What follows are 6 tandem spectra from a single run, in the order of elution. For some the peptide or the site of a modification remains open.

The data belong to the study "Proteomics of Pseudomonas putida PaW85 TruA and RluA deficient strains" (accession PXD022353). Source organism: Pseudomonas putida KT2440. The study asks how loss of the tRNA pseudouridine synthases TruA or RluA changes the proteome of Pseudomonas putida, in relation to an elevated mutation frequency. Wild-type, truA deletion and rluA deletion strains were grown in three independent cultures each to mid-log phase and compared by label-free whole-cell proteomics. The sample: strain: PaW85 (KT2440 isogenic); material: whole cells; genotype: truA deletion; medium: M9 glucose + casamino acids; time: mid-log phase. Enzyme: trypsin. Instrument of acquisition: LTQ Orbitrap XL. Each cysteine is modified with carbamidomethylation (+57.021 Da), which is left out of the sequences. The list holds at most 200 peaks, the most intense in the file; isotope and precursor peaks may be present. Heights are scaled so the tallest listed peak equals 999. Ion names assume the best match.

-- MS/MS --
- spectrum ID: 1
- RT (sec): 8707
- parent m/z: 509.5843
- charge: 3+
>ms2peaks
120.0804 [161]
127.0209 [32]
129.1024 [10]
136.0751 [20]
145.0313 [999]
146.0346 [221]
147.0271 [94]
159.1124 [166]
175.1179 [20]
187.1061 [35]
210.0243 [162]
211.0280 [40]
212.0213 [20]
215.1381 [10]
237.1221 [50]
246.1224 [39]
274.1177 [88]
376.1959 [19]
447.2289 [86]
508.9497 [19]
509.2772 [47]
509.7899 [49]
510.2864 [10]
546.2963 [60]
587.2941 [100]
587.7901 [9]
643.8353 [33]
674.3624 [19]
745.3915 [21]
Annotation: 159.1124 is a2; 120.0804 is imm F; 447.2289 is y4; 546.2963 is y5; 187.1061 is b2; 745.3915 is y7; 175.1179 is y1; 376.1959 is y3
Proposed peptide: SVFDGFQAQVASNR selected as M+1 [very high, 98%]
From protein: Non-heme chloroperoxidase (cpo, Q88FR2)
Protein positions: 141-154
Order not shown by the fragments: S1-V2, F3-Q7, A8-Q9, S12-N13

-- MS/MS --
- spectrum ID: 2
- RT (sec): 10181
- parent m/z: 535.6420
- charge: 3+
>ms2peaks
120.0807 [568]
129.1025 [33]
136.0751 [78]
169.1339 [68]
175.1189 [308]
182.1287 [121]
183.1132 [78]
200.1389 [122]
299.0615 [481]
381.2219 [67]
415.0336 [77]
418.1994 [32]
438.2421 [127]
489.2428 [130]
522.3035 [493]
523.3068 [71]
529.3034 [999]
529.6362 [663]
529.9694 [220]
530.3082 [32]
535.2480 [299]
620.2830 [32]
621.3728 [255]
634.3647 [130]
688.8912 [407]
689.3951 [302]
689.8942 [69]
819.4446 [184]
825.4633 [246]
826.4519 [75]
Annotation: 529.3034 is precursor-H2O(3+); 529.6362 is precursor-H2O(3+)+i; 120.0807 is imm F; 522.3035 is y4; 688.8912 is y12(2+); 175.1189 is y1; 689.3951 is y12(2+)+i; 621.3728 is y5; 825.4633 is y7; 529.9694 is precursor-H2O(3+)+2i; 819.4446 is b8-NH3; 634.3647 is b6-NH3; 438.2421 is b4-NH3; 200.1389 is a2; 523.3068 is y4+i; 689.8942 is y12(2+)+2i; 381.2219 is b7-H2O(2+); 530.3082 is precursor-H2O(3+)+3i
Proposed peptide: QVARPVQGFVSFLR selected as M+1 [high, 90%]
From protein: Transcriptional regulator, LysR family (PP_3811, Q88GB3)
Protein positions: 275-288
Order not shown by the fragments: Q1-V2, A3-Q7, G8-F9, S11-L13

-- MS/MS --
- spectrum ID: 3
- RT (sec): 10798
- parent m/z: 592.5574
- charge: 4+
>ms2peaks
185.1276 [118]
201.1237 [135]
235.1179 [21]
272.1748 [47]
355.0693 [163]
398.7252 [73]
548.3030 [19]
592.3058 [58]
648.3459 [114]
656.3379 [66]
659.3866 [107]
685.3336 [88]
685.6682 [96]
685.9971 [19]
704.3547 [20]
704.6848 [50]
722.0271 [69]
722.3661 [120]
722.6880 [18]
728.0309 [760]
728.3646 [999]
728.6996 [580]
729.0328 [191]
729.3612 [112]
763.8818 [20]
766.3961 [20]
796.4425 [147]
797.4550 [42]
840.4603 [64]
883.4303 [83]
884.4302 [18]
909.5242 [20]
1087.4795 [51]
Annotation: 728.3646 is y18(3+)+i; 728.0309 is y18(3+); 728.6996 is y18(3+)+2i; 729.0328 is y18(3+)+3i; 796.4425 is y6; 185.1276 is b2; 648.3459 is y10(2+); 659.3866 is y5; 398.7252 is y6(2+); 840.4603 is b8; 592.3058 is precursor(4+); 704.6848 is y17(3+)+i; 909.5242 is y7; 704.3547 is y17(3+); 763.8818 is y12(2+); 548.3030 is y8(2+)
Proposed peptide: ALADRLAEACAEWLHEQVRK selected as M+1 [high, 90%]
From protein: Methionine synthase (metH, Q88KB5)
Protein positions: 1094-1113
Order not shown by the fragments: A1-L2, D4-E8, A9-C10, A11-E12, E16-K20

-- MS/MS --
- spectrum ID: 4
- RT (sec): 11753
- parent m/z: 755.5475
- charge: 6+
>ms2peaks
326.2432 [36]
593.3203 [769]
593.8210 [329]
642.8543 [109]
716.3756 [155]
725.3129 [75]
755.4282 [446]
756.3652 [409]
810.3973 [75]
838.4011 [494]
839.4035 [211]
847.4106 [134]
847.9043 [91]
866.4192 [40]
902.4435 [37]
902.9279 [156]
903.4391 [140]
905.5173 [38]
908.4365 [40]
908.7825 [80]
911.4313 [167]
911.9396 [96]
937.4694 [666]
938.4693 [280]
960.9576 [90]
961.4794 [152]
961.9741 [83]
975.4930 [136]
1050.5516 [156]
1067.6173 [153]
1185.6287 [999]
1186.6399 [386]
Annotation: 937.4694 is b9; 838.4011 is b8; 938.4693 is b9+i; 839.4035 is b8+i; 911.4313 is y15(2+); 1050.5516 is b10; 902.9279 is y15-NH3(2+); 716.3756 is y6; 847.4106 is y14(2+); 911.9396 is y15(2+)+i; 960.9576 is y16(2+); 725.3129 is b7; 908.4365 is y23(3+); 902.4435 is y15-H2O(2+); 326.2432 is int IVL
Proposed peptide: LSTNHGDIVLQLDAEKAPLTTENFVQYVKDGHYN(deam)GTVFHR [low, 55%]

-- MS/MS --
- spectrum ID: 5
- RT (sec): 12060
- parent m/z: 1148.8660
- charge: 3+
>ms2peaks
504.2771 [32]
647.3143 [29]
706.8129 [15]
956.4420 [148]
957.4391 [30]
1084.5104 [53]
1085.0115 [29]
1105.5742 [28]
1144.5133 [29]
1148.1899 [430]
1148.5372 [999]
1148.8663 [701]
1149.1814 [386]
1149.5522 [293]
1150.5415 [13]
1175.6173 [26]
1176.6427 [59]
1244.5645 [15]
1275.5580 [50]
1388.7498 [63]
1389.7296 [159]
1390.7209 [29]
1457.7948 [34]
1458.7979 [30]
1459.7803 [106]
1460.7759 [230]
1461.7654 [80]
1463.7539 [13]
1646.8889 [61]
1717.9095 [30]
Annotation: 1148.1899 is precursor(3+); 956.4420 is y10; 1084.5104 is b21(2+); 1275.5580 is y13; 957.4391 is y10+i; 1144.5133 is y12; 1085.0115 is b21(2+)+i; 647.3143 is y7; 706.8129 is y14(2+)
Proposed peptide: ARGATIYAELVGFGMSGDAYHMTSPPDSGEGAAR selected as M+2 [very low, 25%]; or ARGATIYAELVGFGMSGDAYHMTSPPDTGDGAAR selected as M+2 [very low, 25%]; or ARGATIYAELVGFGM(ox)SGDAFHMTSPPDTGDGAAR selected as M+2 [very low, 5%]

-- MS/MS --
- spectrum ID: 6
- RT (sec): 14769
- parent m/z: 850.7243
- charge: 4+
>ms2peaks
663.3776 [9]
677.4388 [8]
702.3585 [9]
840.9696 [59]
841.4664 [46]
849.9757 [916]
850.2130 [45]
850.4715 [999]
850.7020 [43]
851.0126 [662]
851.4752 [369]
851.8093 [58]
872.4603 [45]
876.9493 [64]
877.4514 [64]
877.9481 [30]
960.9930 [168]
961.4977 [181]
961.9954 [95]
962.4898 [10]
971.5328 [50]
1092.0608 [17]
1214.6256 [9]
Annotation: 850.4715 is precursor(4+); 971.5328 is y9; 872.4603 is y8; 702.3585 is y6; 677.4388 is b6
Proposed peptide: TVLHLIPSGILREGVQCLIGN(deam)GVVVAPDALMR selected as M+1 [very low, 30%]; or TVLHLIPSGILREGVQCLIGNGVVVAPDALMR selected as M+2 [very low, 25%]